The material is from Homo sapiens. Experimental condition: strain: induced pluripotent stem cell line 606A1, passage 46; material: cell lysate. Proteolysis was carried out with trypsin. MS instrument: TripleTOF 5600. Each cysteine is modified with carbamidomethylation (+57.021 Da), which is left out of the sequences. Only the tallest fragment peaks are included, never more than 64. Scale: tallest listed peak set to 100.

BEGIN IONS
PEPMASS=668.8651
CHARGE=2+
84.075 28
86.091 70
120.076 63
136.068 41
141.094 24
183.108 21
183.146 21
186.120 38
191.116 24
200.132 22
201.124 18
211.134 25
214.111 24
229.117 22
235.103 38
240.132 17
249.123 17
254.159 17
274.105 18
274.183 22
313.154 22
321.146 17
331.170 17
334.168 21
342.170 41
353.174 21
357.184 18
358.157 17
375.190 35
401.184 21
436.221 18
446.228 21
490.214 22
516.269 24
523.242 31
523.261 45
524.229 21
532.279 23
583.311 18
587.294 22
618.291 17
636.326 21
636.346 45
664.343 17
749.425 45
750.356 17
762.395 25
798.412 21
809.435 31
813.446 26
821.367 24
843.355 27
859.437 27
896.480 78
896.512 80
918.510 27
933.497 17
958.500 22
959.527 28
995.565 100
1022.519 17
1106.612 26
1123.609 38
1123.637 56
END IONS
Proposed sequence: NVQVFLISGGFR 0.99
Explained intensity: 21% | Protein: Phosphoserine phosphatase (PSPH, P78330) | Position in protein: 102-113 | Order not shown by the fragments: N1-V2, S8-R12
Peak assignments: 523.26 -> y5+ | 636.35 -> y6+ | 749.43 -> y7+ | 896.51 -> y8+ | 995.57 -> y9+ | 1106.61 -> y10-NH3+ | 1123.64 -> y10+